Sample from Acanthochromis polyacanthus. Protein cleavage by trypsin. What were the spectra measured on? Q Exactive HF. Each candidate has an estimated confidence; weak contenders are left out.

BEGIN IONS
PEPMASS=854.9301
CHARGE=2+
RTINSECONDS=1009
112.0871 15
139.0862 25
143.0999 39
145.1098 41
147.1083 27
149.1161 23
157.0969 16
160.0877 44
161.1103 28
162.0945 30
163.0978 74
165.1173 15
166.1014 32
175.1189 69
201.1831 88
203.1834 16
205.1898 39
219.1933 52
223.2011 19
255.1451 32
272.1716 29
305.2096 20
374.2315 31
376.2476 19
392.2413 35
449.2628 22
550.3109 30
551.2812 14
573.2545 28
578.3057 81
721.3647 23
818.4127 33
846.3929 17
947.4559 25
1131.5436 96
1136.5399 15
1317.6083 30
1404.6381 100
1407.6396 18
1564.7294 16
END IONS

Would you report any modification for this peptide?
Yes, the peptide bears an iTRAQ 8-plex tag on the N-terminus.

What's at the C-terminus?
R, arginine.

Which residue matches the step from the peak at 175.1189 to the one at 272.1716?
The match is proline (P): gap 97.0527, residue mass 97.0528.

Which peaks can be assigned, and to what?
- 175.1189: y1 +R
- 272.1716: y2 +P
- 721.3647: y6
- 947.4559: y8 +PE
- 1131.5436: y10 +PS
- 1317.6083: y12 +GE
- 392.2413: b1 +(itraq8)-S
- 449.2628: b2 +G
- 578.3057: b3 +E
- 255.1451: y2-NH3
- 550.3109: a3
- 112.0871: imm. R-NH3

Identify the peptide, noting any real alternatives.
(itraq8)-SGEPSPENTSFPR
Estimated confidence: 0.90
Close rivals: none in contention

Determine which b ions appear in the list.
b1, b2 and b3.

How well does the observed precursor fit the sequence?
That is an error of +5.0 ppm, since the calculated m/z is 854.9258.

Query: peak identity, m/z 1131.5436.
m/z 1131.5436, ion y10, the last 10 residues (PSPENTSFPR), charge 1+.